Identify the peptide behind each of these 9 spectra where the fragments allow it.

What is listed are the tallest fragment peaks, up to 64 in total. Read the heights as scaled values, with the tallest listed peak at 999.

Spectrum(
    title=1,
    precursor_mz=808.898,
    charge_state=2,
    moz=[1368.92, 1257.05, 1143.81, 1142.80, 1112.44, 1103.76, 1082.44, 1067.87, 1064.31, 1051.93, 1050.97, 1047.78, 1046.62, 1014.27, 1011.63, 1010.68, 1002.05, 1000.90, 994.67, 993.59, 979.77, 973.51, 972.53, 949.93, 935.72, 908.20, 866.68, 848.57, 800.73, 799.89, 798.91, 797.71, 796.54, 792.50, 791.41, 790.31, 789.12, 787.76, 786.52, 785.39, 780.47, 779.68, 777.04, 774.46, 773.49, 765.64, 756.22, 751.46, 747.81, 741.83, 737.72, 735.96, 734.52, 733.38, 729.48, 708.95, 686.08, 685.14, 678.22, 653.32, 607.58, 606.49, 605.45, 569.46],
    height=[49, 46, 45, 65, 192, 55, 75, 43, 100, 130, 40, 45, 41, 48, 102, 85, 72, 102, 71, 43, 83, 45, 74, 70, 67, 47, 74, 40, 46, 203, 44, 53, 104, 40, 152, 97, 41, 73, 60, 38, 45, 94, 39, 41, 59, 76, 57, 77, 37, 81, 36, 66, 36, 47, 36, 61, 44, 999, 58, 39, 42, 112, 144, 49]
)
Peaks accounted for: 765.64 -> y7, 866.68 -> y8, 979.77 -> y9, 1142.80 -> y10, 1368.92 -> y12, 685.14 -> y12 2+, 751.46 -> b6, 848.57 -> y8-H2O, 799.89 -> parent-H2O 2+
Plausible peptides:
1. FTPEYLTSM(+15.99)GLDVK (confident, 99%)
Cleavages seen: 5 of 13
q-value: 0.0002
Source protein: Sugar phosphate transporter domain-containing protein (SELMODRAFT_162759, D8RM66)

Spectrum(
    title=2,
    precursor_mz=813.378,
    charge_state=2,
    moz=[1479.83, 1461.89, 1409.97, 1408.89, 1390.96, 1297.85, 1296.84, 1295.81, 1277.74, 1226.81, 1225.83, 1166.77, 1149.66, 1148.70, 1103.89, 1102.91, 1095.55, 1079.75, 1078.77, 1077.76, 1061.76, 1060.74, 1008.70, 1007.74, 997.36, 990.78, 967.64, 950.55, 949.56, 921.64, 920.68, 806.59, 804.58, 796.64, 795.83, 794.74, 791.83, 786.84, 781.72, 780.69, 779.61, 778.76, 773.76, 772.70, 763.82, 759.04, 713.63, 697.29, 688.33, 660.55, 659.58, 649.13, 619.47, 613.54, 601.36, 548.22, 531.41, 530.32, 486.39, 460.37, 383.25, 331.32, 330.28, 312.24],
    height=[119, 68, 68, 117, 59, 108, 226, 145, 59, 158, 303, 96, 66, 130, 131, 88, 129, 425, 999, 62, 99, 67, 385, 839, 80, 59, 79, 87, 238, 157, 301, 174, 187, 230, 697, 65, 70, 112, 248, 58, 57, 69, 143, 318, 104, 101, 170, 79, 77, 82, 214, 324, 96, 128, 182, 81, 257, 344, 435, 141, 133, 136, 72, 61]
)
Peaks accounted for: 331.32 -> y3, 460.37 -> y4, 659.58 -> y6, 806.59 -> y7, 920.68 -> y8, 1007.74 -> y9, 1078.77 -> y10, 1225.83 -> y11, 613.54 -> y11 2+, 1296.84 -> y12, 649.13 -> y12 2+, 713.63 -> y13 2+, 330.28 -> b3, 619.47 -> b6, 967.64 -> b9, 1095.55 -> b10, 1166.77 -> b11, 1295.81 -> b12, 1479.83 -> b14, 990.78 -> y9-NH3, 1060.74 -> y10-H2O, 1061.76 -> y10-NH3, 312.24 -> b3-H2O, 383.25 -> b4-H2O, 530.32 -> b5-H2O, 601.36 -> b6-H2O, 688.33 -> b7-H2O, 949.56 -> b9-H2O, 1077.76 -> b10-H2O, 1148.70 -> b11-H2O, 1277.74 -> b12-H2O, 1461.89 -> b14-H2O, 1408.89 -> b13 or y13-NH3, 804.58 -> parent-H2O 2+, 660.55 -> y6 isotope, 921.64 -> y8 isotope, 1008.70 -> y9 isotope, 1079.75 -> y10 isotope, 1226.81 -> y11 isotope, 1297.85 -> y12 isotope
Plausible peptides:
1. EAEAM(+15.99)ASNFQAELAK (confident, 99%)
Cleavages seen: 12 of 14
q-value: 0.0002
Source protein: Uncharacterized protein (SELMODRAFT_425597, D8STM0)

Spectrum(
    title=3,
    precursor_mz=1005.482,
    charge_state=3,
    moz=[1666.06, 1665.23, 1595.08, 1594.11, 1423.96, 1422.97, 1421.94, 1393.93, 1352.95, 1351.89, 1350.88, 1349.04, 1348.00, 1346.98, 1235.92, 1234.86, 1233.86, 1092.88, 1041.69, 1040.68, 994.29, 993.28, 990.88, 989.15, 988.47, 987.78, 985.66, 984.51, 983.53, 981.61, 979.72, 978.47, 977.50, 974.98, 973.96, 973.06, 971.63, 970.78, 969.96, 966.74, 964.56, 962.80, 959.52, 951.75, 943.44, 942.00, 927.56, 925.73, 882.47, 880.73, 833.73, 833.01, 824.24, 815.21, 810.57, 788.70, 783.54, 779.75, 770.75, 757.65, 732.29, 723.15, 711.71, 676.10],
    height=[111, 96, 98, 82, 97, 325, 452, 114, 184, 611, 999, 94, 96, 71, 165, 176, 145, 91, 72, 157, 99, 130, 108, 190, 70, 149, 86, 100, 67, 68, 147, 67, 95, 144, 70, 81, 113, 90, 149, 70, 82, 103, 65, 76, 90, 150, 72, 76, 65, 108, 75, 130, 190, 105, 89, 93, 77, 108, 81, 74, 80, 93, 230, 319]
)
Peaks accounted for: 810.57 -> y7, 925.73 -> y8, 1040.68 -> y9, 1350.88 -> y12, 676.10 -> y12 2+, 1421.94 -> y13, 711.71 -> y13 2+, 757.65 -> b7, 1092.88 -> b10, 1594.11 -> b14, 833.01 -> b15 2+, 988.47 -> b18 2+, 788.70 -> b14-H2O 2+, 824.24 -> b15-H2O 2+, 1041.69 -> y9 isotope, 1422.97 -> y13 isotope, 1595.08 -> b14 isotope
Plausible peptides:
1. KPSEEVSTAYWTTIAPNVDDYNSSLAR (fairly confident, 90%)
Cleavages seen: 7 of 26
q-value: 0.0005
Source protein: Senescence domain-containing protein (SELMODRAFT_64393, D8R296)

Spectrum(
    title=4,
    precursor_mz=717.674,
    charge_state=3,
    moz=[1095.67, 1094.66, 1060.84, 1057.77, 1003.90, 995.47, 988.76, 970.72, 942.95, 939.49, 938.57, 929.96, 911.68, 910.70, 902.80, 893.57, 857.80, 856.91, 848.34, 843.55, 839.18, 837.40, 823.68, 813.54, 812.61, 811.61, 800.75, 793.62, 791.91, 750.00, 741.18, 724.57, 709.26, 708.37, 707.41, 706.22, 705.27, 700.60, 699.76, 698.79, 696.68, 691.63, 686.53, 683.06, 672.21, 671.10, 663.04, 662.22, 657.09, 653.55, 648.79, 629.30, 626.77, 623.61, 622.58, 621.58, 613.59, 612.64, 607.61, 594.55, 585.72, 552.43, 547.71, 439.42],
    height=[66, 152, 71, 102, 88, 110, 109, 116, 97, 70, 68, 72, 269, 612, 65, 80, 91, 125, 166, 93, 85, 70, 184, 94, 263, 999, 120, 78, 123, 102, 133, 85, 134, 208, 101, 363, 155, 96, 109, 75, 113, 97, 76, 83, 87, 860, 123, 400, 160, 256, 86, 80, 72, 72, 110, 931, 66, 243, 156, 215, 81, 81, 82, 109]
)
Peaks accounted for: 439.42 -> y3, 552.43 -> y4, 653.55 -> y5, 724.57 -> y6, 811.61 -> y7, 910.70 -> y8, 1057.77 -> y9, 893.57 -> b7, 1094.66 -> b9, 621.58 -> b10 2+, 671.10 -> b11 2+, 750.00 -> b13 2+, 800.75 -> b14 2+, 938.57 -> b16 2+, 793.62 -> y7-H2O, 662.22 -> b11-H2O 2+, 812.61 -> y7 isotope, 911.68 -> y8 isotope, 1095.67 -> b9 isotope
Plausible peptides:
1. DM(+15.99)RPETFSNFVSATLYEK (confident, 99%)
Cleavages seen: 9 of 17
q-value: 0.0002
Source protein: Proteasome subunit beta (SELMODRAFT_266913, D8R370)

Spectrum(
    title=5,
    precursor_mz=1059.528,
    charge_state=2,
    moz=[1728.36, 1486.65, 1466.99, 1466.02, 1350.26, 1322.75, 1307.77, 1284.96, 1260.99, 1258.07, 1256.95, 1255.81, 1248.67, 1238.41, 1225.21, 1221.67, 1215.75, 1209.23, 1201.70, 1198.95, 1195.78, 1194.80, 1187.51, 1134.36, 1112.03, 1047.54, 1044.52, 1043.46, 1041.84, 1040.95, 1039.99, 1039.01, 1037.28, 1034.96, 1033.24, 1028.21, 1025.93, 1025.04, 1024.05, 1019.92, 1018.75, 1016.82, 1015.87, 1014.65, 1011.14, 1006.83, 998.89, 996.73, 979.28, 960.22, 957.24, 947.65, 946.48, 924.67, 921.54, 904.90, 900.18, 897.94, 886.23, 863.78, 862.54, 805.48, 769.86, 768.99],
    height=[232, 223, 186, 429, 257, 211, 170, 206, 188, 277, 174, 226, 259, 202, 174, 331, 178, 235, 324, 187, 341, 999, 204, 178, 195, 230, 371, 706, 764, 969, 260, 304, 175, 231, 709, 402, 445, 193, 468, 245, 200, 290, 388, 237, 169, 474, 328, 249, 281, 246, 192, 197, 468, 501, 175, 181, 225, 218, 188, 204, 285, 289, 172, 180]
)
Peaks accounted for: 1194.80 -> y11, 924.67 -> b11 or y18 2+, 1466.02 -> y14 or b17, 1195.78 -> y11 isotope
Plausible peptides:
1. VGGGVVALGDVPQDGGSDSLYR (tentative, 60%)

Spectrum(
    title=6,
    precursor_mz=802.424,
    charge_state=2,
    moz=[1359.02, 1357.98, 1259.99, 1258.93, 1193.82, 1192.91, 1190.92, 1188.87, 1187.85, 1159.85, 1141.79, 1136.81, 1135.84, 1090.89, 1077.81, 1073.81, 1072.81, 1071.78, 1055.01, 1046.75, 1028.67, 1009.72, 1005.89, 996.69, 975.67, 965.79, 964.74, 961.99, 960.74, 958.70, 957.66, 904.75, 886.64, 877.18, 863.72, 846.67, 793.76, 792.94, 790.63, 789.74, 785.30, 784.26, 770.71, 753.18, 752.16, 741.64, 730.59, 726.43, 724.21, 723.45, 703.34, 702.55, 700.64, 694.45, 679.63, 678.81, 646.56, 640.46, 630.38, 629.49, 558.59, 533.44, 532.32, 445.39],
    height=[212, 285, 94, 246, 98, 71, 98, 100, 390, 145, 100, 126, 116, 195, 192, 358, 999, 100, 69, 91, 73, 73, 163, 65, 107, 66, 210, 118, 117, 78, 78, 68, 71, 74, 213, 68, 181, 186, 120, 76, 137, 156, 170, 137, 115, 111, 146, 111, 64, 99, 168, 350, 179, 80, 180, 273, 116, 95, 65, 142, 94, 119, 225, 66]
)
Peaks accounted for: 646.56 -> y6, 975.67 -> y9, 1072.81 -> y10, 1187.85 -> y11, 1258.93 -> y12, 1357.98 -> y13, 753.18 -> y14 2+, 532.32 -> b5, 629.49 -> b6, 1071.78 -> b10, 741.64 -> y7-H2O, 957.66 -> y9-H2O, 726.43 -> b7-H2O, 630.38 -> b6 isotope, 1073.81 -> y10 isotope, 1188.87 -> y11 isotope, 1259.99 -> y12 isotope, 1359.02 -> y13 isotope
Plausible peptides:
1. VM(+15.99)VADPDTILSGLTR (confident, 99%)
Cleavages seen: 8 of 14
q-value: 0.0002

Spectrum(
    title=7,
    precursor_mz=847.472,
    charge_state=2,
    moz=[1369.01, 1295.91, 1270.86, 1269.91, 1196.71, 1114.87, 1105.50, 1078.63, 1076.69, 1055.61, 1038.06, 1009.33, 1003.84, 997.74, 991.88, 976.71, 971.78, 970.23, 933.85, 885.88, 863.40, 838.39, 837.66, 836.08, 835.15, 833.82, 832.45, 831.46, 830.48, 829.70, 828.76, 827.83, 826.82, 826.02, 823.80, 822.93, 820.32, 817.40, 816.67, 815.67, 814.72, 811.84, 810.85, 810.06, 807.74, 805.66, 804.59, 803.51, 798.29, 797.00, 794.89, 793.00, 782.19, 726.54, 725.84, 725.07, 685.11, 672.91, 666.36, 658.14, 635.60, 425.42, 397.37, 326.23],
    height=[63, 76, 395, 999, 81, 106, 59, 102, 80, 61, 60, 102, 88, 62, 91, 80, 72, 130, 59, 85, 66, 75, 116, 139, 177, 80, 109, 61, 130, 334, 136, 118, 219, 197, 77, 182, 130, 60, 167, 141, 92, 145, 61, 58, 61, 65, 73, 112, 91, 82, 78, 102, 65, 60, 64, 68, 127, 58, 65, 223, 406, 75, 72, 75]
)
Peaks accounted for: 1269.91 -> y12, 635.60 -> y12 2+, 685.11 -> y13 2+, 326.23 -> b3, 425.42 -> b4, 397.37 -> a4, 666.36 -> a7, 1078.63 -> a11, 838.39 -> parent-H2O 2+, 1270.86 -> y12 isotope
Plausible peptides:
1. LLVVPGDDPISIEAQK (tentative, 60%)

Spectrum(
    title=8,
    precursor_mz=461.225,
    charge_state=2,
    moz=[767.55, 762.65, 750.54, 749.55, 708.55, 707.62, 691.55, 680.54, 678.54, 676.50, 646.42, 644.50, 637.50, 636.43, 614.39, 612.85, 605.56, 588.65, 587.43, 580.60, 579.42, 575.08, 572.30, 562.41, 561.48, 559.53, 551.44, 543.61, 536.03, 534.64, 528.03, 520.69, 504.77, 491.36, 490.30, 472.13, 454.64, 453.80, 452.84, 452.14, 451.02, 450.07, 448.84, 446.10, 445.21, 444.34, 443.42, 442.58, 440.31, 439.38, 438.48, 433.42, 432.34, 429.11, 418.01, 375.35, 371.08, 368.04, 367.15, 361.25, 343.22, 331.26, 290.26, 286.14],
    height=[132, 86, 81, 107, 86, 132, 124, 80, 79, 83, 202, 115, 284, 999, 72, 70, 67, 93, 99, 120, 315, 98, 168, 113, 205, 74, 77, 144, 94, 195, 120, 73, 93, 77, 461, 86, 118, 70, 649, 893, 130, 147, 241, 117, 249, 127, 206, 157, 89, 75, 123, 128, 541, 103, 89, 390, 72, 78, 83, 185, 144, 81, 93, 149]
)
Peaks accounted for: 290.26 -> y2, 361.25 -> y3, 432.34 -> y4, 579.42 -> y5, 636.43 -> y6, 749.55 -> y7, 375.35 -> y7 2+, 286.14 -> b3, 343.22 -> b4, 490.30 -> b5, 614.39 -> b7-H2O, 452.14 -> parent-H2O 2+, 433.42 -> y4 isotope, 491.36 -> b5 isotope, 580.60 -> y5 isotope, 637.50 -> y6 isotope
Plausible peptides:
1. GDIGFAADR (confident, 99%)
Cleavages seen: 6 of 8
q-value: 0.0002

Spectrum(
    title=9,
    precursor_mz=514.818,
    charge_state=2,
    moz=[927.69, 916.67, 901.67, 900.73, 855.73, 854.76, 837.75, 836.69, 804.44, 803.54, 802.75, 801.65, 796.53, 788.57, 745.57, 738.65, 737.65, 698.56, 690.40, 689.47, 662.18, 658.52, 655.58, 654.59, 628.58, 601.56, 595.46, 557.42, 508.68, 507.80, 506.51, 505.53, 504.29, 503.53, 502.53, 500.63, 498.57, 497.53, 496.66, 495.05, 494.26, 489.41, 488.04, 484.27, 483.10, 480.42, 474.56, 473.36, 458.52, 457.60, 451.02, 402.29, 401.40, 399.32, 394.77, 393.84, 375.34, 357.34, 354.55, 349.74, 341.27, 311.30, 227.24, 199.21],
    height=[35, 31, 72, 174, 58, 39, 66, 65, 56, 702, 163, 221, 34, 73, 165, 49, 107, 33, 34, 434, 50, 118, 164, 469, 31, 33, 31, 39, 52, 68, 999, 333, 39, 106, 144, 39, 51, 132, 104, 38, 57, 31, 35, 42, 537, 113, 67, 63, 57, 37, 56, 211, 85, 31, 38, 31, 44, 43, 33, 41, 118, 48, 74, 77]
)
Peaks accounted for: 557.42 -> y5, 654.59 -> y6, 801.65 -> y7, 401.40 -> y7 2+, 900.73 -> y8, 375.34 -> b3, 854.76 -> b8, 357.34 -> b3-H2O, 737.65 -> b7-H2O, 836.69 -> b8-H2O, 837.75 -> b8-NH3, 505.53 -> parent-H2O 2+, 655.58 -> y6 isotope, 901.67 -> y8 isotope
Plausible peptides:
1. KVM(+15.99)PAVIVR (fairly confident, 90%)
Cleavages seen: 5 of 8
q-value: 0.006
Source protein: 60S ribosomal protein L23 (SELMODRAFT_165708, D8QW43)

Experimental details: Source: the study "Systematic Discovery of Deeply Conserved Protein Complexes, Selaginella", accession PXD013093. Organism: Selaginella moellendorffii. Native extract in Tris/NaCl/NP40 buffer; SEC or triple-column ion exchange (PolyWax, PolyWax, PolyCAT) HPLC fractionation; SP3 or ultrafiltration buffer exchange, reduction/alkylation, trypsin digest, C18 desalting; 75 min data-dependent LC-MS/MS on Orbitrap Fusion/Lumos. The digesting enzyme was trypsin. The measurements were made on Orbitrap Fusion Lumos. Low-resolution MS/MS; allow 0.5 m/z on fragment masses.